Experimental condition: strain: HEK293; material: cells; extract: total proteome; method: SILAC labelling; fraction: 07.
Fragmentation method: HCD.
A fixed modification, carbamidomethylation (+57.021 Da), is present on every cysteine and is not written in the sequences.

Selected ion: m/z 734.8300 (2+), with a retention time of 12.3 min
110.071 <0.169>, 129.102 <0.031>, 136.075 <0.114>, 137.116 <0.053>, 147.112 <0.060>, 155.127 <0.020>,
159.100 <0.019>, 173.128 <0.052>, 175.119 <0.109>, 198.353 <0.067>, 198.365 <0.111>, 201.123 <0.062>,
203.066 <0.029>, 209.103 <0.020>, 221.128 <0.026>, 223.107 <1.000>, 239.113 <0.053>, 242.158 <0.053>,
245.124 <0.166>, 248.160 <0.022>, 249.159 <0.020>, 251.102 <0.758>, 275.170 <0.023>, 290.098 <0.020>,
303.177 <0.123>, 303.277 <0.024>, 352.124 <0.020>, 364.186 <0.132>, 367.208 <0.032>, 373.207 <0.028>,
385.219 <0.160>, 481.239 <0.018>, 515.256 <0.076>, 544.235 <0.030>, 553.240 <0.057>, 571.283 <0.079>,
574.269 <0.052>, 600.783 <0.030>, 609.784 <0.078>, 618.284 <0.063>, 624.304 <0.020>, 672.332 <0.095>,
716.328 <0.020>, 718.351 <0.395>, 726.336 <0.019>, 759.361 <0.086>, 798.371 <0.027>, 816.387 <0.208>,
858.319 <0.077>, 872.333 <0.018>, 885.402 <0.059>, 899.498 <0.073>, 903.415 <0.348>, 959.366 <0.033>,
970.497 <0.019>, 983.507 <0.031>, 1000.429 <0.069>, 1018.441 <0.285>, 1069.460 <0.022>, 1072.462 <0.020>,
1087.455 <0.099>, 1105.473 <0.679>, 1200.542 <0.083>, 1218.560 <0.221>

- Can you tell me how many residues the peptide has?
  14 residues long.

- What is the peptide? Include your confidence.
  SYLSDSGSTGEHTK - almost certain, 99%

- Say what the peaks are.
  147.11 = y1 | 248.16 = y2 | 385.22 = y3 | 571.28 = y5 | 672.33 = y6 | 759.36 = y7 | 816.39 = y8 | 903.42 = y9 | 1018.44 = y10 | 1105.47 = y11 | 553.24 = y11 2+ | 1218.56 = y12 | 609.78 = y12 2+ | 251.10 = b2 | 364.19 = b3 | 129.10 = y1-H2O | 367.21 = y3-H2O | 798.37 = y8-H2O | 885.40 = y9-H2O | 1000.43 = y10-H2O | 1087.46 = y11-H2O | 544.24 = y11-H2O 2+ | 1200.54 = y12-H2O | 600.78 = y12-H2O 2+ | 223.11 = a2 | 173.13 = int. LS-CO | 201.12 = int. LS | 203.07 = int. SD | 239.11 = int. HT | 290.10 = int. SDS | 110.07 = H immonium | 136.08 = Y immonium

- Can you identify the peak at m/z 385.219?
  The peak at m/z 385.219 is assigned to y3, which represents the last 3 residues (HTK), charge 1+.